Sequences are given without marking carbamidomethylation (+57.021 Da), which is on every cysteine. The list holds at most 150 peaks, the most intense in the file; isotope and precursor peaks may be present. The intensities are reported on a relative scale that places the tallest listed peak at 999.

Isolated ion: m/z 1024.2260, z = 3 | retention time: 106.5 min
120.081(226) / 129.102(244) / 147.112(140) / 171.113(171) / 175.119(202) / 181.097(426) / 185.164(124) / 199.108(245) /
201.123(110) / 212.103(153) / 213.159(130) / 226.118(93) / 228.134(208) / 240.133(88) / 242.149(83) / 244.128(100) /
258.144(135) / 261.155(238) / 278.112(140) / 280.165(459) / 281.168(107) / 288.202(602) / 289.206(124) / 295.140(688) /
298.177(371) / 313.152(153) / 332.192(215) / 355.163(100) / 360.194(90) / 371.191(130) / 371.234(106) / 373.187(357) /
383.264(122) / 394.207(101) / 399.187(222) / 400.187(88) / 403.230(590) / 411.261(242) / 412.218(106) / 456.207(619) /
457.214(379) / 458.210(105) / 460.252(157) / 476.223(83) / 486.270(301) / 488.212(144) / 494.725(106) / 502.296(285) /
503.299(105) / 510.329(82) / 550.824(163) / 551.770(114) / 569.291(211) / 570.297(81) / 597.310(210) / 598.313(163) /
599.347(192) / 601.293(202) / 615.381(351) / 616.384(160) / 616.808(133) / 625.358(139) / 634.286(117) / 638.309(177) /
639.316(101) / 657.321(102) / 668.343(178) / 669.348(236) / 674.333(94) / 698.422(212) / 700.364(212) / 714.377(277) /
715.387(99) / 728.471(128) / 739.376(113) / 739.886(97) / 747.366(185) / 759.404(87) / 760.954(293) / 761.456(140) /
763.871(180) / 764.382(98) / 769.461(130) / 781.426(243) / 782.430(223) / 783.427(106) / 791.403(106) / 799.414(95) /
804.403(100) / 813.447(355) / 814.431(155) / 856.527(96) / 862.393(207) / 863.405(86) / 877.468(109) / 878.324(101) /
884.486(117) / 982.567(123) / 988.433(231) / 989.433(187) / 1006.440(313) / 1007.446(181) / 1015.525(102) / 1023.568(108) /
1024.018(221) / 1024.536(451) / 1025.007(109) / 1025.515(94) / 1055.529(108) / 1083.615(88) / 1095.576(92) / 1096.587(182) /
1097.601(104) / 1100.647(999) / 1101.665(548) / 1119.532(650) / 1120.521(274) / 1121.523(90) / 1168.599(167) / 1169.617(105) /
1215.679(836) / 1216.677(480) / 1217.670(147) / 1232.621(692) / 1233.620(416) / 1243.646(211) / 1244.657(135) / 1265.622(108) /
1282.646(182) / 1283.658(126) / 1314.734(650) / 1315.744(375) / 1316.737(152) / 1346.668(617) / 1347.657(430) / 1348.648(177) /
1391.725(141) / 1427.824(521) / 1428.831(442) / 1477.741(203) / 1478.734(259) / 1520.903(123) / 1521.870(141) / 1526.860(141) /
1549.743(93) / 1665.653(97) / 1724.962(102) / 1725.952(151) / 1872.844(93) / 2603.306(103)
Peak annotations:
147.112  y1 +K
261.155  y2 +N
332.192  y3 +A
403.230  y4 +A
502.296  y5 +V
615.381  y6 +L
728.471  y7 +I
856.527  y8 +Q
1100.647  y10 +PF
550.824  y10^2
1215.679  y11 +D
1314.734  y12 +V
1427.824  y13 +I
1724.962  y16 +PTV
476.223  b4
634.286  b6 +GT
747.366  b7 +I
862.393  b8 +D
1006.440  b10 +GS
1119.532  b11 +L
1232.621  b12 +I
616.808  b12^2
1346.668  b13 +N
129.102  y1-H2O
244.128  y2-NH3
1083.615  y10-NH3
412.218  b4-CH4SO
458.210  b4-H2O
988.433  b10-H2O
494.725  b10-H2O^2
1055.529  b11-CH4SO
763.871  b15-H2O^2
240.133  int GSL-H2O
242.149  int VAA
258.144  int GSL
280.165  int PTV-H2O
295.140  int NPT-H2O
298.177  int PTV
313.152  int NPT
373.187  int PFQ
411.261  int PTVI
486.270  int PFQI
488.212  int DPFQ
510.329  int PTVIV
625.358  int PTVIVD
698.422  int PFQILV
120.081  imm(F)
281.168  int PTV-H2O iso1
503.299  y5 iso1
616.384  y6 iso1
989.433  b10-H2O iso1
1007.446  b10 iso1
1216.677  y11 iso1
1217.670  y11 iso2
1233.620  b12 iso1
1315.744  y12 iso1
1316.737  y12 iso2
1428.831  y13 iso1
1725.952  y16 iso1
Assignment: KAM[+15.9949]EGTIDGSLINPTVIVDPFQILVAANK
Est. probability: 0.99
Alternatives: none
Modifications: oxidation on M3
Share of listed intensity explained: 51%
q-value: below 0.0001
Order not fixed by the main ion series: K1-E4, G5-T6, G9-S10, P14-V16, P20-F21

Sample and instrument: The sample material stems from Homo sapiens. The digestion used trypsin. Data were collected with HCD fragmentation on Q Exactive Plus.